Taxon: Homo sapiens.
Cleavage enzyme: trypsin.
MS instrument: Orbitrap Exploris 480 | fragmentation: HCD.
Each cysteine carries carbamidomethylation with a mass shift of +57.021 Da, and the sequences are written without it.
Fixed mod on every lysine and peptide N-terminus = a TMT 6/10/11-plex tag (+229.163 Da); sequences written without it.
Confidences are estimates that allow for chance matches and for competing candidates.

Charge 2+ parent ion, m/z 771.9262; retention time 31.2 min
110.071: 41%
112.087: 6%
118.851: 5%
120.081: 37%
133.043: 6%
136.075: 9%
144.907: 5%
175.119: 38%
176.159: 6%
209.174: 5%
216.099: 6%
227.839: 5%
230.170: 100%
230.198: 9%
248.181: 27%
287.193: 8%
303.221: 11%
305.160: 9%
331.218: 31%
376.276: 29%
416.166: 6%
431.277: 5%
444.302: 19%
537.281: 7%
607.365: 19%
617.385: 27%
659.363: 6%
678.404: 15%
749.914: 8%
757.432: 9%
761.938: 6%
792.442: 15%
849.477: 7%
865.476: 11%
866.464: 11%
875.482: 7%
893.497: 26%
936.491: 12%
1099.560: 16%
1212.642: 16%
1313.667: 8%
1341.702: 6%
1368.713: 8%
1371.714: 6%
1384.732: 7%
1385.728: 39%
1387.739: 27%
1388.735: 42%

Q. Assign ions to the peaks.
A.
mz,ion
112.087,imm. R-NH3
120.081,imm. F
136.075,imm. Y
175.119,y(1)
230.170,whole tag
303.221,a(1)
305.160,y(2)-NH3
331.218,b(1)
444.302,b(2)
537.281,y(4)
607.365,b(3)
678.404,b(4)
792.442,b(5)
875.482,b(6)-H2O
893.497,b(6)
936.491,y(8)
1099.560,y(9)
1212.642,y(10)

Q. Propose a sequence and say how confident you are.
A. TIYANTINTFR
Probability correct: 0.99

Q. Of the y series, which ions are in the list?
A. y1, y4, y8, y9 and y10.

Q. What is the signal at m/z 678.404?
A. Peak m/z 678.404 -> b(4): the first 4 residues (TIYA), charge 1+.

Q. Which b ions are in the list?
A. b1, b2, b3, b4, b5 and b6.

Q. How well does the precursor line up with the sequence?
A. Since the calculated m/z is 771.9275, the error works out to -1.7 ppm.